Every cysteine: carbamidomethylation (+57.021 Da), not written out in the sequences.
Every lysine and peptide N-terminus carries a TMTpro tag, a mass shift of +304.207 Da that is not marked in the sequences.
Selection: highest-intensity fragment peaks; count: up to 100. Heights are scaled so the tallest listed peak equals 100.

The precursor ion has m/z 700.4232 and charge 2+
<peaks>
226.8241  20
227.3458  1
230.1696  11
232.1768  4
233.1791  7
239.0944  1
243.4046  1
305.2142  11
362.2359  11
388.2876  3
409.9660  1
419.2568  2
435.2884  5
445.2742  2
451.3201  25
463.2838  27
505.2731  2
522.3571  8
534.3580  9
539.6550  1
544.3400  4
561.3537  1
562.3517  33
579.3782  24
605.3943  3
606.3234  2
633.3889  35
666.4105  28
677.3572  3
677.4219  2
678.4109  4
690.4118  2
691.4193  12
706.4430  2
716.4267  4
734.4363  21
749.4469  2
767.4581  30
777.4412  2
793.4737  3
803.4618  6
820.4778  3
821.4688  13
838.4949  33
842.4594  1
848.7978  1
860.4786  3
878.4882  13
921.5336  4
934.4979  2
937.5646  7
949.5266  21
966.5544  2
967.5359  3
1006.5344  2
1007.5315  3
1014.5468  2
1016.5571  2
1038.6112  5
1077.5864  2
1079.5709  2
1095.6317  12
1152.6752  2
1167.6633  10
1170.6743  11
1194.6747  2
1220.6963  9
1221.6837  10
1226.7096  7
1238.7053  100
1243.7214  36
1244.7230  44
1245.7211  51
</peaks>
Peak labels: 451.3201 y1 +K | 522.3571 y2 +A | 579.3782 y3 +G | 666.4105 y4 +S | 767.4581 y5 +T | 838.4949 y6 +A | 937.5646 y7 +V | 1038.6112 y8 +T | 362.2359 b1 +G | 463.2838 b2 +T | 562.3517 b3 +V | 633.3889 b4 +A | 734.4363 b5 +T | 821.4688 b6 +S | 878.4882 b7 +G | 949.5266 b8 +A | 749.4469 y5-H2O | 820.4778 y6-H2O | 445.2742 b2-H2O | 544.3400 b3-H2O | 716.4267 b5-H2O | 803.4618 b6-H2O | 860.4786 b7-H2O | 435.2884 a2 | 534.3580 a3 | 605.3943 a4 | 706.4430 a5 | 793.4737 a6 | 921.5336 a8 | 691.4193 p-H2O^2 | 305.2142 cleaved tag
Assignment: GTVATSGAK (99%)
Molecular formula: C48[13C]14H108N12[15N]4O19 | Monoisotopic mass: 1398.8328 Da | Precursor error: -0.7 ppm | Bonds covered: 8 of 8 | Protein: UDP-N-acetylglucosamine 1-carboxyvinyltransferase (murA, Q6MRK7) | Stretches of unproven order: none

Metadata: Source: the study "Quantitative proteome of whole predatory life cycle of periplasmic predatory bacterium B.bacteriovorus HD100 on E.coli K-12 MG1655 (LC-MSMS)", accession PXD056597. Sample from Bdellovibrio bacteriovorus HD100. Conditions of this sample: strain: HD100 and K-12 MG1655; material: cell pellet; genotype: wild type; medium: Ca/HEPES buffer. The digesting enzyme was trypsin. Spectrometer: Orbitrap Fusion Lumos.